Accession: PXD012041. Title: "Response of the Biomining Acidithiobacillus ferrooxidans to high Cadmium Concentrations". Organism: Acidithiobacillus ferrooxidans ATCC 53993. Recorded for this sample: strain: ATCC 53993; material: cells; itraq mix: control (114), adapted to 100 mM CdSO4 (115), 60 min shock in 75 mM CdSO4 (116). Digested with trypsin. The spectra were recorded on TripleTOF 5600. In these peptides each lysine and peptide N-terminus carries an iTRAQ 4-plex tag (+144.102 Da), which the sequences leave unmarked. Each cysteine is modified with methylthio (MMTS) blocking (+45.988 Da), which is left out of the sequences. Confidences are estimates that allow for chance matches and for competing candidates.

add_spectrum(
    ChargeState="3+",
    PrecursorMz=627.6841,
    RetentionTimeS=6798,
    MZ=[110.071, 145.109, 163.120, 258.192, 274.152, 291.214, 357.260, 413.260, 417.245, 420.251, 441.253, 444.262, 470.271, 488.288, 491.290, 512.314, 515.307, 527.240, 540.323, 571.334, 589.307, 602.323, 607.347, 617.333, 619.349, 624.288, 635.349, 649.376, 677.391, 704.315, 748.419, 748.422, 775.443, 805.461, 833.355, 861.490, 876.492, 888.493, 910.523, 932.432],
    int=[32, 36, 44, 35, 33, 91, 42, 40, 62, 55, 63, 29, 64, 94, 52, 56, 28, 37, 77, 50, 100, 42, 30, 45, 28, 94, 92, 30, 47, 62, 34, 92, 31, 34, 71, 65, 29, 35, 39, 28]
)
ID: ELTFIGTVTGVQAEK
Confidence: 99%
Modified residues: only the fixed ones | Chemical formula: C79[13C]6H141N19[15N]2O26 | Monoisotopic mass: 1880.0499 Da | Error: -10.3 ppm | Intensity explained: 42% | From protein: Slp family lipoprotein (DN052_14280, A0A2W1K0E8) | Protein positions: 108-122 | Organism: Acidithiobacillus ferrooxidans | Residues the ladder does not order: L2-T3, T7-V8, G10-V11
Ions assigned: 488.288 b3, 635.349 b4, 748.422 b5, 291.214 y1, 470.271 b3-H2O, 420.251 y2, 491.290 y3, 617.333 b4-H2O, 602.323 y4-NH3, 145.109 intact tag, 888.493 b7-H2O, 805.461 b6, 274.152 b1, 775.443 y6, 876.492 y7, 619.349 y4